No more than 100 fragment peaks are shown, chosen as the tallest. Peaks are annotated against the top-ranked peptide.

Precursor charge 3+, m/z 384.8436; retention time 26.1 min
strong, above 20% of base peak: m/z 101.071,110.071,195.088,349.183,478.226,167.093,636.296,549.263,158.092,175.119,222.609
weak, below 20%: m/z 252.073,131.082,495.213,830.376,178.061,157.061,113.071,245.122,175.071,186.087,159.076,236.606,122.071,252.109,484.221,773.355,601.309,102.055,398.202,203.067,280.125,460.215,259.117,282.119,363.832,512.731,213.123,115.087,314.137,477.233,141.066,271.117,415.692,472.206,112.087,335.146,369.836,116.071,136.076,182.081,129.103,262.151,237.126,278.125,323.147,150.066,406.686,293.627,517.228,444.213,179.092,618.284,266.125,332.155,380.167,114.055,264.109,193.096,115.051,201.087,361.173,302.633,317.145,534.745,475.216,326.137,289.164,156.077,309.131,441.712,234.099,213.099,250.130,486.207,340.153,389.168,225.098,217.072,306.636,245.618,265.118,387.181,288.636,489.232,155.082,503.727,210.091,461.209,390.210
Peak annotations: y1 +R = 175.12, y2 +S = 262.15, y3 +S = 349.18, y4 +E = 478.23, y5 +A = 549.26, y6 +S = 636.30, y7 +H = 773.36, y7^2+ = 387.18, y8 +G = 830.38, y8^2+ = 415.69, y9^2+ +H = 484.22, y10^2+ +G = 512.73, b2 +[Carbamidomethyl]-AG = 186.09, b3 +H = 323.15, b4 +G = 380.17, b5 +H = 517.23, b5^2+ = 259.12, b6^2+ +S = 302.63, y2-NH3 = 245.12, y3-NH3 = 332.16, y4-H2O = 460.22, y6-H2O = 618.28, y8-H2O^2+ = 406.69, y9-H2O^2+ = 475.22, y10-H2O^2+ = 503.73, b6-H2O^2+ = 293.63, a1 = 101.07, a2 = 158.09, a5 = 489.23, internal SA-CO = 131.08, internal SA-H2O = 141.07, internal SS-H2O = 157.06, internal SA = 159.08, internal GH-CO = 167.09, internal SS = 175.07, internal GH = 195.09, internal AE = 201.09, internal HS = 225.10, internal GHG = 252.11, internal GHS-H2O = 264.11, internal GHS = 282.12, internal GHGH = 389.17, imm E = 102.06, imm H = 110.07, imm R-NH3 = 112.09
Possible peptides:
* [Carbamidomethyl]-AGHGHSAESSR (0.90)
Mods: carbamidomethylation on the N-terminus; Chemical formula: C44H69N19O18; Calculated mass: 1151.5068 Da; Precursor error: +1.9 ppm; Intensity explained: 67%; Bonds covered: 10 of 10; From protein: Filaggrin (FLG, P20930); Species: Homo sapiens; Precursor neutral mass: 1151.509 Da; Residues whose order the peaks leave open: none

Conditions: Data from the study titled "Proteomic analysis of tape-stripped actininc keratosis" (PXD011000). The sample was obtained from Homo sapiens. Sample details: material: skin stratum corneum (tape strip); clinical group: actinic keratosis lesion. For digestion, trypsin was used. MS instrument: Q Exactive | fragmentation: HCD.